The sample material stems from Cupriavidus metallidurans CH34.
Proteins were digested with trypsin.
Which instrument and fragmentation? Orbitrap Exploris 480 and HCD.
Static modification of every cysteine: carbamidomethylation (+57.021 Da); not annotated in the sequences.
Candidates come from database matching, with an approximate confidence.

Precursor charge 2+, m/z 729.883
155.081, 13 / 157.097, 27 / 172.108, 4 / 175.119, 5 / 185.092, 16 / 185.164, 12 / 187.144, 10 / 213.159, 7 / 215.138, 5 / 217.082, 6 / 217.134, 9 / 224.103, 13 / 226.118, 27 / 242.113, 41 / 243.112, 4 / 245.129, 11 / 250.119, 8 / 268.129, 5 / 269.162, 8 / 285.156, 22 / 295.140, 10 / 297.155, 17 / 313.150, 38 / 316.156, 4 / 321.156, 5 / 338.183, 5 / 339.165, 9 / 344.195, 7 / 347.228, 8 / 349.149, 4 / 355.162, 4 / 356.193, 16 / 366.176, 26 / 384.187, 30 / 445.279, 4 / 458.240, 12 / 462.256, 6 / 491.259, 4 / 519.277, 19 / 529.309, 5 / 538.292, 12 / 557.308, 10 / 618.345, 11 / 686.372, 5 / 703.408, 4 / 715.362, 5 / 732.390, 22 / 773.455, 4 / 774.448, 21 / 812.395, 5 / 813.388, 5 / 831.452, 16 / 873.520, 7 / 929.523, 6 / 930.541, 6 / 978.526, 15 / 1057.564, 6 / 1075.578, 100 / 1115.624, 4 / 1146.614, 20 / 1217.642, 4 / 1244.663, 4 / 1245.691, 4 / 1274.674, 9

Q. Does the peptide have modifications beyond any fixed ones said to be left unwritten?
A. No.

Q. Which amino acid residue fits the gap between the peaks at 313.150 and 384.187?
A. Observed 71.037, residue mass 71.037, matched to alanine (A).

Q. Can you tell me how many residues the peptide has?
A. It has 15 residues.

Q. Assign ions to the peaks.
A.
347.228	y_3 +TVK
462.256	y_4 +D
519.277	y_5 +G
618.345	y_6 +V
732.390	y_7 +N
831.452	y_8 +V
978.526	y_9 +F
1075.578	y_10 +P
538.292	y_10^2
1146.614	y_11 +A
1217.642	y_12 +A
1274.674	y_13 +G
686.372	y_14^2 +P
185.092	b_2 +SP
242.113	b_3 +G
313.150	b_4 +A
384.187	b_5 +A
715.362	y_7-NH3
1057.564	y_10-H2O
224.103	b_3-H2O
295.140	b_4-H2O
366.176	b_5-H2O
157.097	a_2
285.156	a_4
356.193	a_5
155.081	internal PG
217.082	internal DT
217.134	internal PF-CO
226.118	internal PGA
245.129	internal PF
297.155	internal PGAA
344.195	internal PFV
458.240	internal PFVN
557.308	internal PFVNV

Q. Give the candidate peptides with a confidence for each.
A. {"SPGAAPFVNVGDTVK": "confident, 99%"}

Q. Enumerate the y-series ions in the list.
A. y3, y4, y5, y6, y7, y8, y9, y10, y11, y12, y13 and y14.

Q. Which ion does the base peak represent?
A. What appears at m/z 1075.578 is y_10, namely the last 10 residues (PFVNVGDTVK), charge 1+.